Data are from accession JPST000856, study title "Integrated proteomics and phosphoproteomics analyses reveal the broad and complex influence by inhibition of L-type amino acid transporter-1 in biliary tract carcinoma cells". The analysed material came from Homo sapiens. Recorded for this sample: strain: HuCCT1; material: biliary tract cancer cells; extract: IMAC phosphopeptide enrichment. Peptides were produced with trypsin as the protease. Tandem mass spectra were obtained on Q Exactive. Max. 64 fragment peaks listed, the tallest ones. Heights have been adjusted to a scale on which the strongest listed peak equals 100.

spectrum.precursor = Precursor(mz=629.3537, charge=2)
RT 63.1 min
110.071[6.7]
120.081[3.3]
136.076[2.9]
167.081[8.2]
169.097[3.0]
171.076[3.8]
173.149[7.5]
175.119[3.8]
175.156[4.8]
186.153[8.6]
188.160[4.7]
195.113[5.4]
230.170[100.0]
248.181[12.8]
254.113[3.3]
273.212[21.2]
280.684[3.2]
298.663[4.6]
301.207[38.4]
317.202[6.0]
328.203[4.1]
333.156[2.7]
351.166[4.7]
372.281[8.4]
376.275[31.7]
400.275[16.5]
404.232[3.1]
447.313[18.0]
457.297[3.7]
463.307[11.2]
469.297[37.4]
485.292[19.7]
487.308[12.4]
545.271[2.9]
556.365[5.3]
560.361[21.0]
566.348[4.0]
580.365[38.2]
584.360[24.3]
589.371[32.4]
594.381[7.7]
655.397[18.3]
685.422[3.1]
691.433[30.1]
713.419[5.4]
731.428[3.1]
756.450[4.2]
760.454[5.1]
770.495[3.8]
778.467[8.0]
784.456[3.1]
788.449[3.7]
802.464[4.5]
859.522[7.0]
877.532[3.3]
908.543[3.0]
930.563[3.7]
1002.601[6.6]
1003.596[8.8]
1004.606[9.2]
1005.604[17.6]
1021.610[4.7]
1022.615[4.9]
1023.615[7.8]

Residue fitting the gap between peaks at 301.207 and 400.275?
The step is 99.068; valine (V) has residue mass 99.068 and matches it.

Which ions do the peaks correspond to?
whole tag 230.170
b1 301.207
prec-H3PO4(2+) 580.365
b3-H3PO4 469.297
y1 376.275
y4 691.433
a1 273.212
y2 447.313
b2 400.275
a2 372.281
y3 594.381
y6-H3PO4 859.522
b5-H3PO4 713.419
y5-H3PO4 760.454
b4-H3PO4 566.348
immonium F 120.081
b6-H3PO4 784.456

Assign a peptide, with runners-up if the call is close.
[TMT6plex]-AVS[Phospho]PFAK[TMT6plex] (confidence 0.99)

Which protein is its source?
Phosphatidylinositide phosphatase SAC2 (INPP5F, Q9Y2H2), residues 1067 to 1073.

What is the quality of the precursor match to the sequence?
Theoretical m/z = 629.3541, thus error = -0.6 ppm.